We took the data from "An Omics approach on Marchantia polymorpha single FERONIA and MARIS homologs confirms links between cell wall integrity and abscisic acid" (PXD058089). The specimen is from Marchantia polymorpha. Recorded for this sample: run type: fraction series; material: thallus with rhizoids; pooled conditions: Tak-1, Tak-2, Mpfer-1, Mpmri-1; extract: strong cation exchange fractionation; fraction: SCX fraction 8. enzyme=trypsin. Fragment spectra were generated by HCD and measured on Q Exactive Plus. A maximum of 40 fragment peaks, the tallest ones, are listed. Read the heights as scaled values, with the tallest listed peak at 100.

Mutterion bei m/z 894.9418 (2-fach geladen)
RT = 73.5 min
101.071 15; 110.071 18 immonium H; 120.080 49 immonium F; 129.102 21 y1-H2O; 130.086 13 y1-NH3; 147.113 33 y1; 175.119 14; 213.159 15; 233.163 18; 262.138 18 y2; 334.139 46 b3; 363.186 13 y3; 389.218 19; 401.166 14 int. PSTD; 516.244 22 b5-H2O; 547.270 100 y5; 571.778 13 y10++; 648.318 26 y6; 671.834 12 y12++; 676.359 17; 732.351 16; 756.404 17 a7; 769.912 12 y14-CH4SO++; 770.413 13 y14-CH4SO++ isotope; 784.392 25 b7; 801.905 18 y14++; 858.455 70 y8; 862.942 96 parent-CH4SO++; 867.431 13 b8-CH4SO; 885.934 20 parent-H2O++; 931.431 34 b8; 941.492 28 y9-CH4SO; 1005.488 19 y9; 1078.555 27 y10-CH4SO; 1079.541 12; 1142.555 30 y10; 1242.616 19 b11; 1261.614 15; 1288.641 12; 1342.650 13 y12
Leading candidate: ADFISLHM(ox)PLTPSTDK
Match confidence: 0.99
Modified residues: oxidation on M8 | Elemental formula: C79H125N19O26S | Theoretical neutral mass: 1787.8764 Da | Precursor error: -4.1 ppm | Explained intensity: 85% | Bond coverage: 11 of 15 | Organism: Marchantia polymorpha | Residues whose order the peaks leave open: A1-D2, S5-L6, P9-L10, P12-S13